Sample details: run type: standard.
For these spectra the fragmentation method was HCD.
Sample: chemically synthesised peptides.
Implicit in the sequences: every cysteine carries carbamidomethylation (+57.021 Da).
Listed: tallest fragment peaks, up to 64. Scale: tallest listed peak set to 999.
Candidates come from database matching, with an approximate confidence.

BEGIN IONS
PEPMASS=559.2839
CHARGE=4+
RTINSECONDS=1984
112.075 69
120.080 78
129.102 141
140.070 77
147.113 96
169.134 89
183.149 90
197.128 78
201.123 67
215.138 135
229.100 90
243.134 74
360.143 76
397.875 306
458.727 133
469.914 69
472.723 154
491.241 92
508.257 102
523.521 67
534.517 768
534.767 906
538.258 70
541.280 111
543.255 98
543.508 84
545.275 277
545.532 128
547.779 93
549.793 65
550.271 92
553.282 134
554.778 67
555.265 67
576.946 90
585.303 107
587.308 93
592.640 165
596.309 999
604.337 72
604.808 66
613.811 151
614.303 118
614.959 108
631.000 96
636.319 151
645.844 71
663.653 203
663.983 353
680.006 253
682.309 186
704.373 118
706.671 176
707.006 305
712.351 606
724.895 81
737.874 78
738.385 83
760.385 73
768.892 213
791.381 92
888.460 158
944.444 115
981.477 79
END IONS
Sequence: VPMMPKEMVPLGESHSHSLK
Assignment confidence: very strong, 99%
Monoisotopic mass: 2233.1058 Da; Error: +0.3 ppm; Intensity explained: 55%
Peak labels: 147.11 -> y1 +K | 981.48 -> y9 | 491.24 -> y9++ | 547.78 -> y10++ +L | 596.31 -> y11++ +P | 397.88 -> y11+++ | 645.84 -> y12++ +V | 888.46 -> y16++ | 592.64 -> y16+++ | 636.32 -> y17+++ +M | 680.01 -> y18+++ +M | 712.35 -> y19+++ +P | 534.52 -> y19++++ | 197.13 -> b2 +VP | 944.44 -> b8 | 472.72 -> b8++ | 555.27 -> b15+++ | 129.10 -> y1-H2O | 587.31 -> y11-H2O++ | 538.26 -> b5-H2O | 169.13 -> a2 | 554.78 -> prec-H2O++++ | 360.14 -> internal-PMM | 585.30 -> internal-PKEMV | 534.77 -> y19++++ 13C